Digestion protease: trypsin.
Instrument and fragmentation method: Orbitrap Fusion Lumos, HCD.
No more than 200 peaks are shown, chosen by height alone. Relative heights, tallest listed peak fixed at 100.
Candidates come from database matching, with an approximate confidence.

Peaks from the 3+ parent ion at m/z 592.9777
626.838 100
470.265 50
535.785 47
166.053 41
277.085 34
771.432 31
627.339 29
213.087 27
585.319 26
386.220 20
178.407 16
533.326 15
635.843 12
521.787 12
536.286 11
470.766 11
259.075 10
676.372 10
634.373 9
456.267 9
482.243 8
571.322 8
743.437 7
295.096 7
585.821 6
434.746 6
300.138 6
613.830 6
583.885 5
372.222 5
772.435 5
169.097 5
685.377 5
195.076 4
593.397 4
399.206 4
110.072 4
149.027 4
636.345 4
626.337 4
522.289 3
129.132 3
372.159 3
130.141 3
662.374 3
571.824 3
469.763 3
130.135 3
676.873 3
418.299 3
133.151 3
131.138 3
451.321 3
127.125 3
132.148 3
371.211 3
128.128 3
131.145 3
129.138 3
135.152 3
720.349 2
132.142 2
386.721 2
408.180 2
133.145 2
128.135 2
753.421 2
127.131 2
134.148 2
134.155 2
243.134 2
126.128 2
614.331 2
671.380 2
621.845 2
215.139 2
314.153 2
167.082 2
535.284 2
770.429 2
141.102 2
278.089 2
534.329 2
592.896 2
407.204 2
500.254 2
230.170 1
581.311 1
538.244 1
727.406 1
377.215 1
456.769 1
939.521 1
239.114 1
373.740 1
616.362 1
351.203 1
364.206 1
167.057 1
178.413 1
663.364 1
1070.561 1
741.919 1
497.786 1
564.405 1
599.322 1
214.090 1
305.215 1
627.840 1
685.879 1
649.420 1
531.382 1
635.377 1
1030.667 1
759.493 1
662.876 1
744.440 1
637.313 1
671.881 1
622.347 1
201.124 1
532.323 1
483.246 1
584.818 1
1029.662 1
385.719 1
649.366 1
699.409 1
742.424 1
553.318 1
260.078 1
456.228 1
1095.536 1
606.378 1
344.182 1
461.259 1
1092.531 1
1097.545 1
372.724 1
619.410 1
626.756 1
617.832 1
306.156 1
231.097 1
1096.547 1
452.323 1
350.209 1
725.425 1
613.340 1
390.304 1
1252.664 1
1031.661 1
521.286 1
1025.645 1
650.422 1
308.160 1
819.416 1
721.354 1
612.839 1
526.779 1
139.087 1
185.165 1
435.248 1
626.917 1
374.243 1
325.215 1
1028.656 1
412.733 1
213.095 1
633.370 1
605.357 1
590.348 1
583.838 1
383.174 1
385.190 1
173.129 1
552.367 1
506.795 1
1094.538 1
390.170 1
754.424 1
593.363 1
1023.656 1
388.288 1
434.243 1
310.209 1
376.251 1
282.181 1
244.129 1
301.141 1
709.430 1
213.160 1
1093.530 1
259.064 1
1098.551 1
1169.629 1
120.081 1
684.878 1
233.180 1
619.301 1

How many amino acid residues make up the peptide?
Residue count: 13.

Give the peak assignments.
y1 = 166.053, y2 = 295.096, y3 = 408.180, b1 = 418.299, b2 = 533.326, b3 = 634.373, b4 = 771.432, b4^2+ = 386.220, b5^2+ = 434.746, b6 = 939.521, b6^2+ = 470.265, b7 = 1070.561, b7^2+ = 535.785, b8 = 1169.629, b8^2+ = 585.319, b9^2+ = 635.843, b10^2+ = 685.377, b11^2+ = 741.919, y2-CH4SO = 231.097, y2-H2O = 277.085, y3-CH4SO = 344.182, y3-H2O = 390.170, b3-H2O = 616.362, b4-H2O = 753.421, b4-H2O^2+ = 377.215, b6-H2O^2+ = 461.259, b7-H2O^2+ = 526.779, b9-H2O = 1252.664, b9-H2O^2+ = 626.838, b10-H2O^2+ = 676.372, a1 = 390.304, a3 = 606.378, a4 = 743.437, int. PA-CO = 141.102, int. PA = 169.097, int. VT-CO = 173.129, int. VL-CO = 185.165, int. VT = 201.124, int. VL = 213.160, int. LE-CO = 215.139, int. TH = 239.114, int. LE = 243.134, int. PAM = 300.138, int. HPA = 306.156, int. PAMV = 399.206, int. THPA = 407.204, int. PAMVT = 500.254, int. PAMVTV = 599.322, imm(H) = 110.072, intact tag = 305.215, reporter ion = 126.128, reporter ion = 127.125, reporter ion = 127.131, reporter ion = 128.128, reporter ion = 128.135, reporter ion = 129.132, reporter ion = 129.138, reporter ion = 130.135, reporter ion = 130.141, reporter ion = 131.138, reporter ion = 131.145, reporter ion = 132.142, reporter ion = 132.148, reporter ion = 133.145, reporter ion = 133.151, reporter ion = 134.148, reporter ion = 134.155, reporter ion = 135.152, y1 iso1 = 167.057, y2-H2O iso1 = 278.089, int. PAM iso1 = 301.141, b4^2+ iso1 = 386.721, b5^2+ iso1 = 435.248, b6^2+ iso1 = 470.766, b2 iso1 = 534.329, b7^2+ iso1 = 536.286, b8^2+ iso1 = 585.821, b9-H2O^2+ iso1 = 627.339, b9-H2O^2+ iso2 = 627.840, b3 iso1 = 635.377, b9^2+ iso1 = 636.345, b10-H2O^2+ iso1 = 676.873, b10^2+ iso1 = 685.879, b11^2+ iso1 = 742.424, a4 iso1 = 744.440, b4-H2O iso1 = 754.424, b4 iso1 = 772.435

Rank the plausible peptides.
1) (tmtpro)-LDTHPAMVTVLEM(ox) (0.99)

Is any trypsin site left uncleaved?
Count: 0.